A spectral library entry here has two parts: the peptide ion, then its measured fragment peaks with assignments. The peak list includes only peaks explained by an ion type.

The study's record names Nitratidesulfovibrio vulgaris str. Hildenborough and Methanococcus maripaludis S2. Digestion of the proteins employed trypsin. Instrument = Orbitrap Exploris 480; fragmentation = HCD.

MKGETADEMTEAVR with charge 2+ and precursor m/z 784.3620
[104.053,82] M immonium
[175.120,88] y1
[243.117,40] b2-NH3
[260.144,196] b2
[274.189,17] y2
[288.119,19] internal GET
[315.170,26] internal KGE
[317.165,47] b3
[345.226,62] y3
[416.217,13] internal KGET
[418.215,34] a4
[446.209,91] b4
[474.268,28] y4
[529.245,25] b5-H2O
[547.260,42] b5
[575.319,68] y5
[600.284,21] b6-H2O
[618.294,46] b6
[645.786,15] y12-H2O++
[706.359,104] y6
[709.836,34] y13-H2O++
[718.841,433] y13++
[775.358,149] prec-H2O++
[835.403,186] y7
[862.370,29] b8
[950.429,233] y8
[993.405,16] b9
[1021.466,291] y9
[1104.501,18] y10-H2O
[1122.515,403] y10
[1223.492,18] b11
[1233.555,18] y11-H2O
[1251.557,118] y11
[1290.575,56] y12-H2O
[1294.546,17] b12
[1308.579,999] y12
[1393.595,15] b13
[1436.668,32] y13
Confidence: 0.99